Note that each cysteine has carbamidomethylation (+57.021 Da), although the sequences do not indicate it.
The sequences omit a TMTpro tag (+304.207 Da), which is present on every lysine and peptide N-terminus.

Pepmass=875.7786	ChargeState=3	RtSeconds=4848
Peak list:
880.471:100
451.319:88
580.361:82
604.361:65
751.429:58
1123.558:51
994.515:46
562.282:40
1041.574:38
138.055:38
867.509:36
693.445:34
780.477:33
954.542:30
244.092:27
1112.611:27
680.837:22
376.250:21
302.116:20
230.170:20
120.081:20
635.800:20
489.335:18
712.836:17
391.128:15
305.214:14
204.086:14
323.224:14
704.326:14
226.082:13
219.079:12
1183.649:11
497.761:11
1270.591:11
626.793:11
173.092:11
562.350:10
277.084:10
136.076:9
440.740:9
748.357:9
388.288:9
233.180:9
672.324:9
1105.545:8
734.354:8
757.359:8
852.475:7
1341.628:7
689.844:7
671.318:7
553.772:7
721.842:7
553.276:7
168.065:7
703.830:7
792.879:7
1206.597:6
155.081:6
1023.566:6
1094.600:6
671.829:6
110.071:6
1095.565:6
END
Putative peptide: ALDFENEM(ox)ATAASSSSLEK
Reliability: near certain, 99%
Chemical formula: C99[13C]14H183N23[15N]4O41S; Calculated monoisotopic mass: 2624.3137 Da; Backbone bonds with an ion: 18 of 18; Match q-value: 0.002
Ion assignments: 451.319 (y1); 580.361 (y2); 693.445 (y3); 780.477 (y4); 867.509 (y5); 954.542 (y6); 1041.574 (y7); 1112.611 (y8); 1183.649 (y9); 376.250 (b1); 489.335 (b2); 604.361 (b3); 751.429 (b4); 880.471 (b5); 994.515 (b6); 1123.558 (b7); 1270.591 (b8); 1341.628 (b9); 562.350 (y2-18); 1023.566 (y7-18); 1094.600 (y8-18); 1105.545 (b7-18); 1206.597 (b8-64); 852.475 (a5); 1095.565 (a7); 155.081 (int(AT-18)); 173.092 (int(AT)); 219.079 (int(M(ox)A)); 226.082 (int(EN-18)); 244.092 (int(EN)); 277.084 (int(EM(ox))); 391.128 (int(NEM(ox))); 120.081 (immonium F); 305.214 (cleaved tag)

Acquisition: Sampled organism(s): Homo sapiens. Protease for the digest: trypsin. Instrument used: Orbitrap Exploris 480. Fragmentation used: HCD.